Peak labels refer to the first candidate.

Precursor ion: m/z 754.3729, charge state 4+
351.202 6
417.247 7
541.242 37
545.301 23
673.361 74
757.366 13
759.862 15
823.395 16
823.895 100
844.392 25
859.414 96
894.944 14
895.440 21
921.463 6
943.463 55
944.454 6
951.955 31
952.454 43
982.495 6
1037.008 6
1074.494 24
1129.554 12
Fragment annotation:
417.247 → y3
545.301 → y4
673.361 → y5
757.366 → b6
844.392 → b7
943.463 → b8
1074.494 → b9
1129.554 → y19^2
ID: ARDLWDSVMINDLKYYDGSVQQIER [0.90]
Elemental formula: C132H204N36O43S
Theoretical neutral mass: 3013.4604 Da
Error: +0.7 ppm
Explained intensity: 37%
Cleavages seen: 7 of 24
Order not shown by the fragments: A1-D6, I10-V20, I23-R25

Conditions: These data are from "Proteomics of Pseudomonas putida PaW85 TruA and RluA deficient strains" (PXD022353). The specimen is from Pseudomonas putida KT2440. For digestion, trypsin was used. Tandem mass spectra were obtained on LTQ Orbitrap XL.